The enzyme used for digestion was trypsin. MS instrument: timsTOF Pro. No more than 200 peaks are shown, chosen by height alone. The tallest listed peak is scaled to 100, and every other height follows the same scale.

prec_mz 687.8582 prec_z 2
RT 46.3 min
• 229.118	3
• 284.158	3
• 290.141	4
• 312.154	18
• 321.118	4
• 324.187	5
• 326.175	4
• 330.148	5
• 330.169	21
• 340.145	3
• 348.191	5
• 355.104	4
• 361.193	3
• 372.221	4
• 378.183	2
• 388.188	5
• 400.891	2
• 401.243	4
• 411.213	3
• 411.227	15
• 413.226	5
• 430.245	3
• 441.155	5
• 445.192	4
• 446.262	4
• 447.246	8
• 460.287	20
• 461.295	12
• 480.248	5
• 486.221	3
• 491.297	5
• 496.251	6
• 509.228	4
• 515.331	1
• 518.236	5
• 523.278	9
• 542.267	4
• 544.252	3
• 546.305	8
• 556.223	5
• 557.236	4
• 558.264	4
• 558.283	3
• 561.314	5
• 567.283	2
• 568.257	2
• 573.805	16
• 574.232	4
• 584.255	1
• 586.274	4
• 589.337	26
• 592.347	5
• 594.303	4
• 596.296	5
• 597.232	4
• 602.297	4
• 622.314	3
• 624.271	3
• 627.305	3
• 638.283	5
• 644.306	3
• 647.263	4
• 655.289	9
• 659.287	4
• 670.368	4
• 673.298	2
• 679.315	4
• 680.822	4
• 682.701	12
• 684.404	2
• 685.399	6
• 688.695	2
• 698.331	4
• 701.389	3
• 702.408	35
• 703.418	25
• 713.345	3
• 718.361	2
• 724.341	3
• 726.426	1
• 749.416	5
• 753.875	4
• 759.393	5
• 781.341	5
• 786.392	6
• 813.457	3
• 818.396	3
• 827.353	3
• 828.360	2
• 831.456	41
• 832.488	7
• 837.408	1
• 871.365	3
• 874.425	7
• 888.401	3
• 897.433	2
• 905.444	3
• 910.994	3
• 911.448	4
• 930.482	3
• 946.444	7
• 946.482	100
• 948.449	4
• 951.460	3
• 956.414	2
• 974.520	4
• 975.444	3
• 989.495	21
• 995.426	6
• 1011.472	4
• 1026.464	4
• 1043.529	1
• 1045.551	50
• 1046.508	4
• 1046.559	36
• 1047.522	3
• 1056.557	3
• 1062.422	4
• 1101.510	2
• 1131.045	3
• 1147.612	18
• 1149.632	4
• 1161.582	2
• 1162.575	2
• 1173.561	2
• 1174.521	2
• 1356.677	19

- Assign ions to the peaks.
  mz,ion
460.287,y4
589.337,y5 +E
702.408,y6 +L
831.456,y7 +E
946.482,y8 +D
1045.551,y9 +V
523.278,y9^2+
573.805,y10^2+ +T
229.118,b2 +DL
330.169,b3 +T
544.252,b5 +VD
673.298,b6 +E
786.392,b7 +L
372.221,y3-NH3
684.404,y6-H2O
813.457,y7-H2O
312.154,b3-H2O
411.227,b4-H2O
655.289,b6-H2O
445.192,internal TVDE
703.418,y6 13C
1046.559,y9 13C

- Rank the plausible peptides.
  1. DLTVDELEATLR	0.99

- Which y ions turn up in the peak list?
  y4, y5, y6, y7, y8, y9 and y10.

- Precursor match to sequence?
  Calculated m/z: 687.8592; error: -1.4 ppm.

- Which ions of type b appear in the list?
  b2, b3, b5, b6 and b7.

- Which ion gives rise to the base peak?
  The ion y8 gives the peak at m/z 946.482; it corresponds to the last 8 residues (DELEATLR), charge 1+.